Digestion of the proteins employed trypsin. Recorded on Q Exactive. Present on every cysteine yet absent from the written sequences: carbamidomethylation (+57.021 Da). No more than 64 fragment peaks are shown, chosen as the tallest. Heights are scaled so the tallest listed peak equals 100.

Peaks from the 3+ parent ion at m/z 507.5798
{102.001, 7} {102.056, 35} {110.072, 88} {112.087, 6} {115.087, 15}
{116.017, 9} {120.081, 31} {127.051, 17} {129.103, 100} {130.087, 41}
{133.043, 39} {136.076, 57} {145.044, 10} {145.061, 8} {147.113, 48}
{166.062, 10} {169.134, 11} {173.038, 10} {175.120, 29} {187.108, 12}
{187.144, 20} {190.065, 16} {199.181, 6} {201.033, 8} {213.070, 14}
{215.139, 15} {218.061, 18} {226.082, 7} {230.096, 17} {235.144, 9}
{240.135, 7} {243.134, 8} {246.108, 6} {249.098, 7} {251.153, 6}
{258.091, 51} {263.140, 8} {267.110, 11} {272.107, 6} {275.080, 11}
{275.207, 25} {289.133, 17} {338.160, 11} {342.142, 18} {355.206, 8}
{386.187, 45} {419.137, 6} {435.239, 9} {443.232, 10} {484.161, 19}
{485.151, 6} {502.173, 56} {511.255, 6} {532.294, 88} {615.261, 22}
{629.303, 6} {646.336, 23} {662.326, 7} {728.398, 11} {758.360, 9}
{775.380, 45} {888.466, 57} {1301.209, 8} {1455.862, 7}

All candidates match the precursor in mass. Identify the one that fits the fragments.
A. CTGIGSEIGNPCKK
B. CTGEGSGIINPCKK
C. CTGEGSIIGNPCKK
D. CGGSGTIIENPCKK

D, i.e. CGGSGTIIENPCKK.

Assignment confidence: 99%
Ion assignments: y1 147.11, y2 275.21, y3 435.24, y4 532.29, y5 646.34, y6 775.38, y7 888.47, b2 218.06, b3 275.08, b5 419.14, y1-H2O 129.10, y1-NH3 130.09, y5-NH3 629.30, y6-NH3 758.36, b6-H2O 502.17, b7-H2O 615.26, a1 133.04, a2 190.07, internal SGT 246.11, internal PCK 386.19, E immonium 102.06